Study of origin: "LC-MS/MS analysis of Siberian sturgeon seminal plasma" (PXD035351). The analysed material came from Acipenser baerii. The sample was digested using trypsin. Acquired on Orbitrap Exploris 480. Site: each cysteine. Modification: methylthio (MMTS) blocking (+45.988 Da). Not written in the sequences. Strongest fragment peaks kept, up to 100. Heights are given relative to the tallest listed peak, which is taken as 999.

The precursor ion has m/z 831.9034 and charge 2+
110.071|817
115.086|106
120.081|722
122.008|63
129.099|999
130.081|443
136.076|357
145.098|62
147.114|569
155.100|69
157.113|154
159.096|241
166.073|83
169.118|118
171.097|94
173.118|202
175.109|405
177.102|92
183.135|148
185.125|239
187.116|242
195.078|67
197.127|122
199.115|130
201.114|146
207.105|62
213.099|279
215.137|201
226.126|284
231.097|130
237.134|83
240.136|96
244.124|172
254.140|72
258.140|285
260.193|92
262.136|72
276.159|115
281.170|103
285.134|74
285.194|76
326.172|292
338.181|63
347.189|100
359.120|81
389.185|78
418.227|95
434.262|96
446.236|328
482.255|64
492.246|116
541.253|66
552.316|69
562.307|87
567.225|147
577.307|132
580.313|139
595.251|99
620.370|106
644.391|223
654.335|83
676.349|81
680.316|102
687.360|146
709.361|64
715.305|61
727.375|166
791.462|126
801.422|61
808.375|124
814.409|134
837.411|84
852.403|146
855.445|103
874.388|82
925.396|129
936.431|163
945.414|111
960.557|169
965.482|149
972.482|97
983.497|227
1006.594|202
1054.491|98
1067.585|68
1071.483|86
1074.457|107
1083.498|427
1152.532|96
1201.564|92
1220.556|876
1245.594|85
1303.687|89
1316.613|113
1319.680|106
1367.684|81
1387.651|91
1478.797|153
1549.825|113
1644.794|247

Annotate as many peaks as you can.
147.114 [y1], 276.159 [y2], 347.189 [y3], 418.227 [y4], 567.225 [y5], 680.316 [y6], 808.375 [y7], 936.431 [y8], 1083.498 [y9], 1220.556 [y10], 231.097 [b2], 580.313 [b5], 727.375 [b6], 855.445 [b7], 983.497 [b8], 492.246 [b8²⁺], 1245.594 [b10], 1316.613 [b11], 1387.651 [b12], 258.140 [y2-H2O], 326.172 [b3-H2O], 562.307 [b5-H2O], 709.361 [b6-H2O], 837.411 [b7-H2O], 965.482 [b8-H2O], 552.316 [a5], 541.253 [internal HFQQ], 110.071 [immonium H], 120.081 [immonium F]

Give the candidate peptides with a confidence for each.
ETLVHFQQLCAAEK
Estimated probability: 0.99

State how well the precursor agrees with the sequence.
We calculate m/z 831.9026, so the error is +1.0 ppm.

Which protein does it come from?
Serum albumin 2-like (alb2, A0AAD8GJV6, Acipenser oxyrinchus), residues 410 to 423.

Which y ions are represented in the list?
y1, y2, y3, y4, y5, y6, y7, y8, y9 and y10.